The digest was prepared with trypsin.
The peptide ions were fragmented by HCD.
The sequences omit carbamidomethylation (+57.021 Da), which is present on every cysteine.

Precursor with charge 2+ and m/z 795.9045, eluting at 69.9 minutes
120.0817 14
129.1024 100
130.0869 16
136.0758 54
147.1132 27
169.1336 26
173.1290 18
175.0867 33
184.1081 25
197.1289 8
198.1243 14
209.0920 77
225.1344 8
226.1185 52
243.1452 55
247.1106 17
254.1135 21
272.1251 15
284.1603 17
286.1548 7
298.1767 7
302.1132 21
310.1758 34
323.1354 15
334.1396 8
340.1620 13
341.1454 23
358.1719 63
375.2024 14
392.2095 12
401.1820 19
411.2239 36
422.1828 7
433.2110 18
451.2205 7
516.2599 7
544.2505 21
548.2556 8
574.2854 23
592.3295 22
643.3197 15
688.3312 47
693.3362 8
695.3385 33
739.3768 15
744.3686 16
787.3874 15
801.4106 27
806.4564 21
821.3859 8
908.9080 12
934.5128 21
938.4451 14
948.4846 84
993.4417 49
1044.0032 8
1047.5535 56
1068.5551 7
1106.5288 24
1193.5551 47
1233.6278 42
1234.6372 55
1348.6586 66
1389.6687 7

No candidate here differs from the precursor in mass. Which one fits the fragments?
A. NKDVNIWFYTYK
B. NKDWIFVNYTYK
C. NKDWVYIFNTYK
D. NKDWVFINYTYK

NKDWVFINYTYK, labeled D. Totals of matched b and y ions: 8 for A, 12 for B, 11 for C and 14 for D.

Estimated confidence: very high
Fragment ions: 120.0817 immonium F | 129.1024 y1-H2O | 130.0869 y1-NH3 | 136.0758 immonium Y | 147.1132 y1 | 225.1344 b2-H2O | 226.1185 b2-NH3 | 243.1452 b2 | 286.1548 internal-WV | 302.1132 internal-DW | 310.1758 y2 | 340.1620 b3-H2O | 341.1454 b3-NH3 | 358.1719 b3 | 375.2024 internal-FIN | 392.2095 y6-H2O(2+) | 401.1820 internal-DWV | 411.2239 y3 | 516.2599 a4 | 544.2505 b4 | 574.2854 y4 | 643.3197 b5 | 688.3312 y5 | 787.3874 precursor-NH3(2+) | 801.4106 y6 | 948.4846 y7 | 1047.5535 y8 | 1233.6278 y9 | 1234.6372 y9+i | 1348.6586 y10